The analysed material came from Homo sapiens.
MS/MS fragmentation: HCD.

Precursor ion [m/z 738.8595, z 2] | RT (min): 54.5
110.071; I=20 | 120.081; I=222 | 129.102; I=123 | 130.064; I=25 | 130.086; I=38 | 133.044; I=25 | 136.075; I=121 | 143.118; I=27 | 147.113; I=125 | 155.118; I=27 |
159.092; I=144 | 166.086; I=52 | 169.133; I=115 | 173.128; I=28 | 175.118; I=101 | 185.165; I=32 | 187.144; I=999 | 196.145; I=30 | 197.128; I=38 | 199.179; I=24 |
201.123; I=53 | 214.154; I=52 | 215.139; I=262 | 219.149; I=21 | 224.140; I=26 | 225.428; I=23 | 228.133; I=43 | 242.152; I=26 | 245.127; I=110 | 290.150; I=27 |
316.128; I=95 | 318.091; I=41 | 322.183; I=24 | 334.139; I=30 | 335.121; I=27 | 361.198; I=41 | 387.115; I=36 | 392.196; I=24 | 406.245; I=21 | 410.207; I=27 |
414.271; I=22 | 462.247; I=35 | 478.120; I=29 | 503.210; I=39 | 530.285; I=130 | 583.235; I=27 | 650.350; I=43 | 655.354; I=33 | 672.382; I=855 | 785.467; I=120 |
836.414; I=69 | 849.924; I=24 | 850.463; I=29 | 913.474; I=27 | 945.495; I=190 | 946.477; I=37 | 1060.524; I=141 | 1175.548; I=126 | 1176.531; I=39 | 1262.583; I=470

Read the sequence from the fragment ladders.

The precursor has m/z 738.8595 and charge 2+, which gives a neutral mass of 1475.704 Da.

y-ion ladder, read starting at the C-terminus, from H2O plus a proton (19.018):
y1 175.118: +156.100 = R
y2 361.198: +186.080 = W
y3 462.247: +101.049 = T
y5 672.382: +210.135 = a gap that may be L/I + P (this step gives no order)
y6 785.467: +113.085 = L/I
y7 945.495: +160.028 = C(+57.02)
y8 1060.524: +115.029 = D
y9 1175.548: +115.024 = D
y10 1262.583: +87.035 = S
What remains between the final y ion and the whole peptide (MH+)? 214.13 = a gap that may be L/I + T (this step gives no order)

What the steps support is (214.13 Da)SDDC[Carbamidomethyl]L(210.135 Da)TWR; they leave the rest open. Leu and Ile weigh the same, so both are written L.

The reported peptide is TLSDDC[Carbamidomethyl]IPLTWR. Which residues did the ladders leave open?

214.13 Da is TL, whose residues add up to 214.132.
210.135 Da is PL, whose residues add up to 210.137.
Calculated mass 1475.708 Da; observed 1475.704 Da.

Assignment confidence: firm
Interpreted peaks: {"y1+": 175.118, "y2+": 361.198, "y3+": 462.247, "y5+": 672.382, "y6+": 785.467, "y7+": 945.495, "y8+": 1060.524, "y9+": 1175.548, "y10+": 1262.583, "b2+": 215.139, "y5-NH3+": 655.354, "b2-H2O+": 197.128, "a2+": 187.144, "internal LS-CO": 173.128, "internal LS": 201.123, "internal SDD": 318.091, "internal SDDC[Carbamidomethyl]": 478.120, "imm(C(cam))": 133.044, "imm(W)": 159.092}